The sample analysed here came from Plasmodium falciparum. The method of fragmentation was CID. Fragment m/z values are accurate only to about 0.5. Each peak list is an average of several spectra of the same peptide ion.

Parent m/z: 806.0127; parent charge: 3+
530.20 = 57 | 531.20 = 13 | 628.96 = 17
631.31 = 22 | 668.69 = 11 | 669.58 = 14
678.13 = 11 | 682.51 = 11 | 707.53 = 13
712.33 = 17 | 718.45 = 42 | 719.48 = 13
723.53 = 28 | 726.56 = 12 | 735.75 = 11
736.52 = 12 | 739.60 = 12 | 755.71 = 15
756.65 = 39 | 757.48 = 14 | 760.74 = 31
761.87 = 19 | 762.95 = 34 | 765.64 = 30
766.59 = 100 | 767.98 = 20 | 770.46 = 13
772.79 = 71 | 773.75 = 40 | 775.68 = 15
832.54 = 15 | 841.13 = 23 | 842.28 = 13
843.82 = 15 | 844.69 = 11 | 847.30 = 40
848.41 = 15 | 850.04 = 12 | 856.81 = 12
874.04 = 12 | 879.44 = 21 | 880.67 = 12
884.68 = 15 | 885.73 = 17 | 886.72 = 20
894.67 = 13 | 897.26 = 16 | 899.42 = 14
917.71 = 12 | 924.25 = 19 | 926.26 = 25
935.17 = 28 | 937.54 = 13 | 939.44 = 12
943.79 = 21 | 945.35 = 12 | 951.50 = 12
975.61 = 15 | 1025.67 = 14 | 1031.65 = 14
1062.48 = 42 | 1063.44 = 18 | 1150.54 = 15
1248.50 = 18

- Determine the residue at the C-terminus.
  Arginine (R)

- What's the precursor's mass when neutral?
  2415.016 Da = 3 × (m/z − 1.00728).

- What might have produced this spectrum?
  ERS(ph)QAGGMGTLWSQESTPEER
Estimated confidence: very likely
Could also be: ERSQAGGMGT(ph)LWSQESTPEER (long shot)

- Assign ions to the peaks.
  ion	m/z
y4	530.20
y4 iso1	531.20
b12-H3PO4++	628.96
y5	631.31
b12++	678.13
y6	718.45
y6 iso1	719.48
b14-H3PO4++	736.52
y13++	760.74
y7	847.30
y7 iso1	848.41
b15++	850.04
b8	897.26
b17++ or b18-H3PO4++	943.79
y8	975.61
y9	1062.48
y9 iso1	1063.44
y10	1248.50

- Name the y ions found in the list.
  y4, y5, y6, y7, y8, y9, y10 and y13.